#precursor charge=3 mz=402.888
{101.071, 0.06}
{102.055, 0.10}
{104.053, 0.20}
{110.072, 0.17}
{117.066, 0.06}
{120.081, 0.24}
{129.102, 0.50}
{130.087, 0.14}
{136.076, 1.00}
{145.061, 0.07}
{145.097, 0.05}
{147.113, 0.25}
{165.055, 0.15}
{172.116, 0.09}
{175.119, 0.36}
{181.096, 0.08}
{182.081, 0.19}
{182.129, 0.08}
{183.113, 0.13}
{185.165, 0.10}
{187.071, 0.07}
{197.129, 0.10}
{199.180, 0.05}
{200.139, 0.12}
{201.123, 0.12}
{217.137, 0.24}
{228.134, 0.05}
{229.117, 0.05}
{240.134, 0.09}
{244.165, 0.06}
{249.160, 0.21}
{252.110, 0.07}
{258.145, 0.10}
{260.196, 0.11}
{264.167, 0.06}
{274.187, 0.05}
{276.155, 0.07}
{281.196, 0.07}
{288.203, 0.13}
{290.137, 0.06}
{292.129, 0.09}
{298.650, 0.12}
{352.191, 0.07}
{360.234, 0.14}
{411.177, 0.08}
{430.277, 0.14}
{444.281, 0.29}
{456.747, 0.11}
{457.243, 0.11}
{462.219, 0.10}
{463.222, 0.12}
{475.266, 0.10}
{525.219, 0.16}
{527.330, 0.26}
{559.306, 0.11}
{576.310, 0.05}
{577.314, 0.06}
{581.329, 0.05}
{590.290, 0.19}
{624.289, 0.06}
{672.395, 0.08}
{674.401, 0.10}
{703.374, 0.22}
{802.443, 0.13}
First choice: LYQVLDDGKR
Confidence: secure
PTMs: none
Elemental formula: C53H87N15O17
Matched intensity: 29%
Backbone bonds with an ion: 6 of 9
Species: Homo sapiens
Residues the ladder does not order: L1-Q3, G8-K9
Annotated peaks: 101.07 = Imm-Q | 136.08 = Imm-Y | 175.12 = y1 | 249.16 = a2 | 352.19 = y6 2+ | 360.23 = y3 | 456.75 = y8-H2O 2+ | 475.27 = y4 | 590.29 = y5 | 703.37 = y6 | 802.44 = y7

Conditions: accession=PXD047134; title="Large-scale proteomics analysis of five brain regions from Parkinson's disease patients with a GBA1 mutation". organism=Homo sapiens. Experimental condition: material: brain tissue; clinical group: idiopathic Parkinson's disease. Protease: trypsin. Instrument: Q Exactive HF; fragmentation: HCD.